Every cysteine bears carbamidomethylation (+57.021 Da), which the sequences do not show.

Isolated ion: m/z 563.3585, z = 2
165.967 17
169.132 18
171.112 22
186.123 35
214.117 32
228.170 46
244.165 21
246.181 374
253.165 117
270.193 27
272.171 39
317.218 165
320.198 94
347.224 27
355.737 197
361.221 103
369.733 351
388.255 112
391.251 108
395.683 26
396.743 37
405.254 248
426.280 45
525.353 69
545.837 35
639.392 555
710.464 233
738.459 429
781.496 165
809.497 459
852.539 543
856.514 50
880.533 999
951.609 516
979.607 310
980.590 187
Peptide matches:
  LRGVVNVAAVK, very high
Modified residues: none
Chemical formula: C50H92N16O13
Calculated monoisotopic mass: 1124.7030 Da
Error: -0.5 ppm
Intensity explained: 88%
Backbone bonds with an ion: 8 of 10
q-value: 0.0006
Interpreted peaks:
ion	m/z
int(VA)	171.112
int(VN-CO)	186.123
int(VN)	214.117
y2-H2O	228.170
y5^2	244.165
y2	246.181
b2-NH3	253.165
b2	270.193
y3	317.218
b6^2	320.198
b7-NH3^2	361.221
b7^2	369.733
y4	388.255
b8-NH3^2	396.743
b8^2	405.254
b4	426.280
b5	525.353
b6	639.392
a7	710.464
b7	738.459
b8	809.497
a9	852.539
y9	856.514
b9	880.533
a10	951.609
b10	979.607

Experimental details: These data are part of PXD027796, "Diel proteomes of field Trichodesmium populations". Hand-picked colonies rinsed in filtered seawater, collected on 0.2 µm filters and flash frozen; SDS protein extraction, tube-gel trypsin digestion; 4 h C18 nanoLC gradient on a Q Exactive HF, MS1 m/z 380-1280, data-dependent acquisition. Sample conditions: organism: Trichodesmium; material: colonies of mixed morphology; setting: open ocean surface, subtropical Atlantic; extract: SDS protein extract, tryptic digest. The peptides result from digestion with trypsin. What were the spectra measured on? Q Exactive HF.